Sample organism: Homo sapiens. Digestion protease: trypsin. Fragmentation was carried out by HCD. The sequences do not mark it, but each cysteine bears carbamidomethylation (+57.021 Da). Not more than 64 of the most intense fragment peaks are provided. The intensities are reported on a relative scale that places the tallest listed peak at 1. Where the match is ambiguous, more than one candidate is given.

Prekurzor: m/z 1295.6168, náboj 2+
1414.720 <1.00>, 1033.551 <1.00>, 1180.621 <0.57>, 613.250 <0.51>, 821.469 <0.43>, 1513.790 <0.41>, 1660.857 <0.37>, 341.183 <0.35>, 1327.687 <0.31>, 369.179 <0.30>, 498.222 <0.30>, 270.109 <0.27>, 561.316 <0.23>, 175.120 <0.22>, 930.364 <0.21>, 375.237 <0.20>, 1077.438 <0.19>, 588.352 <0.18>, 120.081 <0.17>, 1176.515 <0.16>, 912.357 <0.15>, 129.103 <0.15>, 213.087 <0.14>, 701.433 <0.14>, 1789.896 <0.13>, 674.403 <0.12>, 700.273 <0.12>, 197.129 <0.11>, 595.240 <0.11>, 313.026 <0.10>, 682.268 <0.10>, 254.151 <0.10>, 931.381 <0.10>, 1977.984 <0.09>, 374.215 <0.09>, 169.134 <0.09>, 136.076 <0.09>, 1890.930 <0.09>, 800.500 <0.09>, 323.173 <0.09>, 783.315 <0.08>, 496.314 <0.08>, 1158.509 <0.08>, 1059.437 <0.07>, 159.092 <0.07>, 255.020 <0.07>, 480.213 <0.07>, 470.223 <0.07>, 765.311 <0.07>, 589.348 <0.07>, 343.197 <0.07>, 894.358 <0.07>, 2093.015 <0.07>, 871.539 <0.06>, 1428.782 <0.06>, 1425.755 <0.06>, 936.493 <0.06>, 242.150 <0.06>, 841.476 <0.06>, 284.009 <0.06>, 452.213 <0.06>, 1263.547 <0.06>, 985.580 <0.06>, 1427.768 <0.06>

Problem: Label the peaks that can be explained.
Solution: 120.08: immonium F, 159.09: immonium W, 175.12: y1, 213.09: b2, 270.11: b3, 341.18: a4, 369.18: b4, 375.24: y3, 470.22: a5, 480.21: b5-H2O, 498.22: b5, 561.32: y4, 595.24: b6-H2O, 613.25: b6, 674.40: y5, 682.27: b7-H2O, 700.27: b7, 783.32: b8-H2O, 821.47: y6, 912.36: b9-H2O, 930.36: b9, 936.49: y7, 1033.55: y8, 1059.44: b10-H2O, 1077.44: b10, 1158.51: b11-H2O, 1176.52: b11, 1180.62: y9, 1263.55: b12, 1327.69: y10, 1414.72: y11, 1513.79: y12, 1660.86: y13, 1789.90: y14, 1977.98: y16, 2093.02: y17

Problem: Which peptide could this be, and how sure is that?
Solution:
1) PDGVEDSTEFVSFFPDFLWTVR, probability 0.99

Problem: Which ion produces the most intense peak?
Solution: m/z: 1414.720 | Ion: y11 | Description: the last 11 residues (SFFPDFLWTVR), charge 1+

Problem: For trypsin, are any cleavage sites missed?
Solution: The peptide contains none.

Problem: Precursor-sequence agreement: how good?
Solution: Referenced to the computed m/z of 1295.6105, the error is +4.9 ppm.

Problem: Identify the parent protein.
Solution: Guanylate-binding protein 6 (GBP6, Q6ZN66), residues 160 to 181.